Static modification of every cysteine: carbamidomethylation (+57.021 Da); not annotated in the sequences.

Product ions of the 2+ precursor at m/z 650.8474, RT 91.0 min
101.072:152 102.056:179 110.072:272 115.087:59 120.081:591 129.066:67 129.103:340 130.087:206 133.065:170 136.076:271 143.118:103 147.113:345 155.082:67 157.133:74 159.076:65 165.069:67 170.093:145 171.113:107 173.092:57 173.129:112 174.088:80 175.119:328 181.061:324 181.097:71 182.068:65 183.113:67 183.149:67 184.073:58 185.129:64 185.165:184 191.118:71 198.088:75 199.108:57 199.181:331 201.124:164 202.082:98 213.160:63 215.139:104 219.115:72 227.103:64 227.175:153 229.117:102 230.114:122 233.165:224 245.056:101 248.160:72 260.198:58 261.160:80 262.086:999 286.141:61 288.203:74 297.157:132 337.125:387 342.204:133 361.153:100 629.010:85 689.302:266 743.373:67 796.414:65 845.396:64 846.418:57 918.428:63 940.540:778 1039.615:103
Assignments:
175.119	y1 +R
940.540	y8
1039.615	y9 +V
262.086	b2 +NM(+15.99)
361.153	b3 +V
198.088	b2-CH4SO
245.056	b2-NH3
297.157	b3-CH4SO
689.302	b6-NH3
110.072	imm H
120.081	imm F
Match: NM(+15.99)VPTFALVHR
Probability: 90%
Alternatives: none found
Elemental formula: C58H93N17O15S
Calculated monoisotopic mass: 1299.6758 Da
Share of listed intensity explained: 37%
Cleavages seen: 3 of 10
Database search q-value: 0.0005
Source protein: Sodium/potassium-transporting ATPase subunit alpha (eat-6, Q27461)
Taxon: Caenorhabditis elegans
Order not shown by the fragments: N1-M2, P4-H10

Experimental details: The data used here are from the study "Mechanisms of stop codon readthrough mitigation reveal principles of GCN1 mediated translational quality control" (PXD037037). The study covers Caenorhabditis elegans and Homo sapiens. The protease used was trypsin. Acquisition details: instrument Q Exactive HF, fragmentation HCD.